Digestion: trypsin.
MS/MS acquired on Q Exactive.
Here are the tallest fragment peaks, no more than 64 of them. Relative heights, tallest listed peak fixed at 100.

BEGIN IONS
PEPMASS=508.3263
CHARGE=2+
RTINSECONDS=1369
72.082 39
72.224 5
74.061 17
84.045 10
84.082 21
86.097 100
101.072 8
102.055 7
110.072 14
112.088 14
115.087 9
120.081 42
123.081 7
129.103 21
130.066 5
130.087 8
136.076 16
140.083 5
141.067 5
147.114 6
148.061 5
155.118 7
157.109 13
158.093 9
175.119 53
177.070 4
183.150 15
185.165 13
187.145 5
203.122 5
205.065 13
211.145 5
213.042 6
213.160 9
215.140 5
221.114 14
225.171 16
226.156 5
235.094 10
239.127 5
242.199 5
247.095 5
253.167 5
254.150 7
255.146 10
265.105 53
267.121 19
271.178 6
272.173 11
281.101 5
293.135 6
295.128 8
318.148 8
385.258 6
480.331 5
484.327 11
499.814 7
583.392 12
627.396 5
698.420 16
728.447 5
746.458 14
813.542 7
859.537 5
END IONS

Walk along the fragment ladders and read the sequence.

Charge 2+ and m/z 508.3263 put the neutral mass of the precursor at 1014.638 Da.

y fragments, read from the C-terminus, starting with one water and one proton (19.018):
y1 175.119: +156.101 = R
y? 746.458: +571.339 = an unread stretch
y? 859.537: +113.079 = L/I
Beyond the last y ion, up to the whole peptide (MH+): 156.11 = R

b ladder, starting at 1.007 for a proton, read from the N-terminus:
b? 480.331: +479.324 = an unread stretch
b? 627.396: +147.065 = F
b? 728.447: +101.051 = T
Difference between MH+ less water and the last b ion: 269.19 = a gap, perhaps L/I + R

The complement of y 746.458 lies 210.14 from b 480.331: a gap, perhaps L/I + P
The complement of y 175.119 lies 113.09 from b 728.447: L/I

So far the sequence reads RL[210.14]FTLR, with masses in place of the unread parts. Any L could be I.

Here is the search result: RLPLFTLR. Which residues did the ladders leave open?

210.14 = PL (calculated 210.137)
Peptide mass: 1014.634 Da (calculated).

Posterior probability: 99%
Annotation:
175.12  y1
746.46  y6
859.54  y7
480.33  b4
627.40  b5
728.45  b6
157.11  y1-H2O
158.09  y1-NH3
271.18  y2-NH3
253.17  b2-NH3
242.20  a2
499.81  p-NH3++
74.06  imm(T)
86.10  imm(L/I)
112.09  imm(R-NH3)
120.08  imm(F)
Likely interfering peptide: M[+15.9949]GLDVVIPR/2 at m/z 508.29, with b2 205.07, y2 272.17, b3 318.15, y3 385.26, y4 484.33, y5 583.39, y6 698.42